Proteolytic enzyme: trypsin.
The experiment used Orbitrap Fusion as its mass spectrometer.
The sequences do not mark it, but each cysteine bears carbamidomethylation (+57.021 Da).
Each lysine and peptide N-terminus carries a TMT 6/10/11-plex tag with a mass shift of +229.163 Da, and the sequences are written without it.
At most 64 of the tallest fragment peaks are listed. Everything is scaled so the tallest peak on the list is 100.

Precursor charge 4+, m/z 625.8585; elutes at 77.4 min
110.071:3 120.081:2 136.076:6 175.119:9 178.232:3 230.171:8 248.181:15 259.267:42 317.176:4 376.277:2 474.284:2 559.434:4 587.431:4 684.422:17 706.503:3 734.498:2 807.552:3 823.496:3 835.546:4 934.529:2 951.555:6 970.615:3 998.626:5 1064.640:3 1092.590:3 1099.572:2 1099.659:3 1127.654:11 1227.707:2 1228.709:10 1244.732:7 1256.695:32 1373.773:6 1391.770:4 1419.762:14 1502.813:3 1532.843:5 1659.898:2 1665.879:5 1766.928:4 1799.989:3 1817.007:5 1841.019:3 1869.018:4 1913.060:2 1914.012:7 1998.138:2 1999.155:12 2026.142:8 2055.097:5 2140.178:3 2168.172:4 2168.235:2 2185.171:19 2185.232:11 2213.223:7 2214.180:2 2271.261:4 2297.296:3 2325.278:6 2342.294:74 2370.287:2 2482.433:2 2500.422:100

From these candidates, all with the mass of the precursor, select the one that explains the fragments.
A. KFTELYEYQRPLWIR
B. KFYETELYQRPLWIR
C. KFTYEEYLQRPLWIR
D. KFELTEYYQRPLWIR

C (KFTYEEYLQRPLWIR). Count of matched b and y ions: 12 for A, 14 for B, 18 for C and 10 for D.

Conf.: 99%
Fragment ions:
mz,ion
120.081,imm(F)
136.076,imm(Y)
175.119,y1
230.171,intact tag
474.284,y3
559.434,a1
587.431,b1
684.422,y5
706.503,a2
734.498,b2
807.552,a3
823.496,y6-NH3
835.546,b3
951.555,y7-NH3
1064.640,y8-NH3
1099.659,a5
1127.654,b5
1227.707,y9-NH3
1228.709,a6
1244.732,y9
1256.695,b6
1373.773,y10
1391.770,a7
1419.762,b7
1502.813,y11
1532.843,b8
1665.879,y12
1766.928,y13
1799.989,b10-NH3
1817.007,b10
1914.012,y14
2185.232,a13
2213.223,b13
2500.422,prec